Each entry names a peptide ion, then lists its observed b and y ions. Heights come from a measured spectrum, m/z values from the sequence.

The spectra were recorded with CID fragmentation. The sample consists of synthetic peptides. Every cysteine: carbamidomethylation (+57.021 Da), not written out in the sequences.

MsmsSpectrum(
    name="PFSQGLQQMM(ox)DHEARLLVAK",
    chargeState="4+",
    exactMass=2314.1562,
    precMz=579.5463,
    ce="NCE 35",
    peakList=[(218.150,9,"y2"),(233.834,1,"y6(3+)"),(245.128,24,"b2"),(272.197,3,"y5(2+)"),(300.527,5,"y8(3+)"),(317.218,6,"y3"),(332.160,11,"b3"),(346.214,13,"y9(3+)"),(350.247,4,"y6(2+)"),(384.556,4,"y10(3+)"),(385.766,69,"y7(2+)"),(430.302,6,"y4"),(450.287,16,"y8(2+)"),(460.219,21,"b4"),(477.248,13,"y12(3+)"),(517.241,50,"b5"),(518.817,57,"y9(2+)"),(519.934,22,"y13(3+)"),(562.620,62,"y14(3+)"),(576.330,1,"y10(2+)"),(591.600,6,"b15(3+)"),(600.315,13,"y15(3+)"),(629.294,11,"b16(3+)"),(630.325,38,"b6"),(649.848,81,"y11(2+)"),(662.008,45,"y17(3+)"),(666.989,12,"b17(3+)"),(700.012,27,"b18(3+)"),(708.805,10,"b12(2+)"),(715.368,100,"y12(2+)"),(723.691,45,"b19(3+)"),(740.042,68,"y19(3+)"),(758.383,16,"b7"),(770.525,57,"y7"),(773.327,29,"b13(2+)"),(779.397,100,"y13(2+)"),(843.427,56,"y14(2+)"),(886.442,13,"b8"),(886.896,13,"b15(2+)"),(899.567,4,"y8"),(928.479,50,"y16(2+)"),(943.438,1,"b16(2+)"),(999.980,2,"b17(2+)"),(1017.482,1,"b9"),(1036.025,1,"y18(2+)"),(1036.626,8,"y9"),(1049.514,1,"b18(2+)"),(1109.559,1,"y19(2+)"),(1279.545,2,"b11"),(1416.604,1,"b12"),(1429.729,1,"y12")]
)

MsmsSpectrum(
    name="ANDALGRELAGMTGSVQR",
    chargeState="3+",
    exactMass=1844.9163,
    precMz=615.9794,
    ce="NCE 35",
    peakList=[(175.119,2,"y1"),(186.087,2,"b2"),(245.143,3,"y4(2+)"),(301.114,5,"b3"),(303.178,11,"y2"),(324.177,8,"y6(2+)"),(372.151,7,"b4"),(389.697,10,"y7(2+)"),(402.246,10,"y3"),(414.204,6,"b8(2+)"),(418.208,6,"y8(2+)"),(453.727,7,"y9(2+)"),(470.746,21,"b9(2+)"),(485.235,11,"b5"),(489.278,24,"y4"),(506.265,41,"b10(2+)"),(510.269,5,"y10(2+)"),(534.775,26,"b11(2+)"),(542.257,6,"b6"),(546.299,85,"y5"),(574.790,5,"y11(2+)"),(600.296,70,"b12(2+)"),(647.347,47,"y6"),(650.819,100,"b13(2+)"),(652.841,4,"y12(2+)"),(679.330,20,"b14(2+)"),(681.351,18,"y13(2+)"),(698.358,5,"b7"),(722.846,14,"b15(2+)"),(737.893,16,"y14(2+)"),(772.380,15,"b16(2+)"),(773.412,9,"y15(2+)"),(778.388,15,"y7"),(827.401,8,"b8"),(830.925,13,"y16(2+)"),(835.409,35,"y8"),(836.410,29,"b17(2+)"),(906.446,9,"y9"),(940.485,9,"b9"),(1011.522,13,"b10"),(1019.530,2,"y10"),(1068.543,7,"b11"),(1199.584,2,"b12")]
)

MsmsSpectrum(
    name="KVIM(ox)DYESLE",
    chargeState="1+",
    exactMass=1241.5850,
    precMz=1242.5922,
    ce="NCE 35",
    peakList=[(348.177,1,"y3"),(477.219,1,"y4"),(488.290,2,"b4"),(603.317,12,"b5"),(640.282,2,"y5"),(755.309,5,"y6"),(766.380,9,"b6"),(895.423,28,"b7"),(902.345,3,"y7"),(982.455,21,"b8"),(1015.429,3,"y8"),(1095.539,100,"b9"),(1114.497,1,"y9")]
)

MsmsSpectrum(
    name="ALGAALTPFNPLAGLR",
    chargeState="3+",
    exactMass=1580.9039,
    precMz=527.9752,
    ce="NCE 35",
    peakList=[(173.116,1,"y3(2+)"),(175.119,2,"y1"),(185.128,16,"b2"),(208.634,1,"y4(2+)"),(242.150,2,"b3"),(288.203,3,"y2"),(313.703,60,"y6(2+)"),(345.224,47,"y3"),(370.724,7,"y7(2+)"),(384.224,4,"b5"),(416.262,100,"y4"),(444.259,5,"y8(2+)"),(492.785,7,"y9(2+)"),(497.308,6,"b6"),(529.346,2,"y5"),(543.309,5,"y10(2+)"),(598.356,1,"b7"),(599.851,1,"y11(2+)"),(626.398,41,"y6"),(635.369,3,"y12(2+)"),(670.888,3,"y13(2+)"),(695.409,5,"b8"),(699.399,30,"y14(2+)"),(740.441,1,"y7"),(842.477,1,"b9"),(887.510,3,"y8"),(956.520,2,"b10"),(984.562,1,"y9"),(1053.573,1,"b11")]
)

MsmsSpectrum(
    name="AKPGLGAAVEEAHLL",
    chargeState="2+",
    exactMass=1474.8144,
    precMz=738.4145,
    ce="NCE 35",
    peakList=[(245.186,1,"y2"),(297.192,1,"b3"),(298.182,1,"b7(2+)"),(354.214,1,"b4"),(382.245,3,"y3"),(383.235,1,"b9(2+)"),(441.240,1,"y8(2+)"),(447.756,1,"b10(2+)"),(453.282,4,"y4"),(467.298,4,"b5"),(505.269,1,"y10(2+)"),(512.277,2,"b11(2+)"),(524.319,3,"b6"),(582.325,5,"y5"),(590.322,1,"y12(2+)"),(595.356,3,"b7"),(616.325,29,"b13(2+)"),(638.848,100,"y13(2+)"),(666.393,4,"b8"),(672.867,71,"b14(2+)"),(711.367,6,"y6"),(765.462,2,"b9"),(810.436,4,"y7"),(881.473,4,"y8"),(894.504,4,"b10"),(952.510,3,"y9"),(1009.531,9,"y10"),(1023.547,4,"b11"),(1094.584,5,"b12"),(1122.615,1,"y11"),(1179.637,1,"y12"),(1231.643,1,"b13"),(1276.690,17,"y13")]
)

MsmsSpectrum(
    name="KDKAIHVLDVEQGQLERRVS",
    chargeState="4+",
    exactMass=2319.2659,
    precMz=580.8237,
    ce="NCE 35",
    peakList=[(181.113,1,"y3(2+)"),(186.120,1,"b5(3+)"),(186.616,1,"b3(2+)"),(205.118,1,"y2"),(222.134,1,"b4(2+)"),(244.129,2,"b2"),(253.821,1,"y6(3+)"),(259.164,4,"y4(2+)"),(264.829,1,"b7(3+)"),(296.507,1,"y7(3+)"),(302.524,1,"b8(3+)"),(340.866,1,"b9(3+)"),(347.206,7,"b6(2+)"),(361.219,1,"y3"),(372.224,1,"b3"),(380.227,1,"y6(2+)"),(396.740,18,"b7(2+)"),(401.214,1,"y10(3+)"),(416.903,1,"b11(3+)"),(434.237,1,"y11(3+)"),(443.261,1,"b4"),(453.282,6,"b8(2+)"),(459.589,1,"b12(3+)"),(472.767,3,"y8(2+)"),(478.596,1,"b13(3+)"),(510.795,5,"b9(2+)"),(517.320,3,"y4"),(521.283,1,"b14(3+)"),(536.797,16,"y9(2+)"),(543.297,3,"y14(3+)"),(556.345,3,"b5"),(560.330,4,"b10(2+)"),(588.983,5,"y15(3+)"),(601.318,11,"y10(2+)"),(624.851,4,"b11(2+)"),(626.678,1,"y16(3+)"),(646.363,1,"y5"),(650.852,23,"y11(2+)"),(688.880,1,"b12(2+)"),(693.055,32,"y18(3+)"),(693.404,32,"b6"),(708.365,64,"y12(2+)"),(717.391,1,"b13(2+)"),(731.398,51,"y19(3+)"),(739.082,1,"b19(3+)"),(759.447,1,"y6"),(764.908,100,"y13(2+)"),(781.420,1,"b14(2+)"),(792.473,1,"b7"),(814.442,39,"y14(2+)"),(837.962,1,"b15(2+)"),(882.971,9,"y15(2+)"),(887.506,1,"y7"),(902.484,3,"b16(2+)"),(905.557,1,"b8"),(939.513,4,"y16(2+)"),(944.527,1,"y8"),(975.032,3,"y17(2+)"),(980.534,1,"b17(2+)"),(1020.584,1,"b9"),(1039.079,1,"y18(2+)"),(1058.585,1,"b18(2+)"),(1072.586,1,"y9"),(1119.652,1,"b10"),(1248.695,1,"b11"),(1300.697,1,"y11")]
)